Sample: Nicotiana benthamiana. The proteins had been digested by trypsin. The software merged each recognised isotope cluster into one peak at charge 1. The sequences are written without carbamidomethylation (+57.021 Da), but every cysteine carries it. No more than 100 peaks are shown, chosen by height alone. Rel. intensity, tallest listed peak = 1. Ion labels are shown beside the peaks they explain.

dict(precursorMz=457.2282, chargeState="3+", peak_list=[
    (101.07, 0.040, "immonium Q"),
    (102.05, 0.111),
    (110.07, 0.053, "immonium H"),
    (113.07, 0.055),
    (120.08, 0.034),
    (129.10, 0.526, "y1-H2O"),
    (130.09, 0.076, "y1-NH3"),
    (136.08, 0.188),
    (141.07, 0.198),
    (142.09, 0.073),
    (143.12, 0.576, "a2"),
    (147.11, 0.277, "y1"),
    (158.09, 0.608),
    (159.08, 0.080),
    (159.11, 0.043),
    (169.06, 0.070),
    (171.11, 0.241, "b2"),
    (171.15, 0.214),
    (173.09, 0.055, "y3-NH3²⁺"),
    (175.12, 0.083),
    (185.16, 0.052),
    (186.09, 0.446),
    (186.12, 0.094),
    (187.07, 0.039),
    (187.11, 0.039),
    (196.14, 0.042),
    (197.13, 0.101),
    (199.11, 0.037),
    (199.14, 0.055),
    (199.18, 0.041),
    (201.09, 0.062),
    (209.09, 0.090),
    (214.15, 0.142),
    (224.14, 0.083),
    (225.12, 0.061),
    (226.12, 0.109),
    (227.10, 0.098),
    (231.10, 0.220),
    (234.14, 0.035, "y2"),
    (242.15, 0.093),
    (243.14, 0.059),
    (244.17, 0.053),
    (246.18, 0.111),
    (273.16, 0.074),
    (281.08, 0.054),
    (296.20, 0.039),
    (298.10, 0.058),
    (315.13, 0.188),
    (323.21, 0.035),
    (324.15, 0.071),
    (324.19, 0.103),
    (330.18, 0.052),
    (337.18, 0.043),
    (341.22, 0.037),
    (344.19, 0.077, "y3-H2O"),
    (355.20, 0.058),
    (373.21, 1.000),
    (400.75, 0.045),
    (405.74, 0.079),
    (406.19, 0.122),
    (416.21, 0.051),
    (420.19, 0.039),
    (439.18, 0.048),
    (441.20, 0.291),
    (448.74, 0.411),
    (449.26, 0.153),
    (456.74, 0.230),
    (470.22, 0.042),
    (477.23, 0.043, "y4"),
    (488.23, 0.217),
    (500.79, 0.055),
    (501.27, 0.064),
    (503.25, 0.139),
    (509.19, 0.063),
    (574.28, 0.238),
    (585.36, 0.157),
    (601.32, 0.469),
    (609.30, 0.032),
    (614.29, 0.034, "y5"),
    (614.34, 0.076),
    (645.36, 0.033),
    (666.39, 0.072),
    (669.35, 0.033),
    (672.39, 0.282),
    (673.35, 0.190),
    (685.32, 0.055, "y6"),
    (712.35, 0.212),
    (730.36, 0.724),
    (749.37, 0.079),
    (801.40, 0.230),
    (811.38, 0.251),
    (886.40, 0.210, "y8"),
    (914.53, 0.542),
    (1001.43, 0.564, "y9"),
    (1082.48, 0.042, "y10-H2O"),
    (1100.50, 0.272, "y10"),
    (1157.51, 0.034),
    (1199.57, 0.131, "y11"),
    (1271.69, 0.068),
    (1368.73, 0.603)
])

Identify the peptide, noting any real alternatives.
* GIVVDSNAHDQSK (0.99)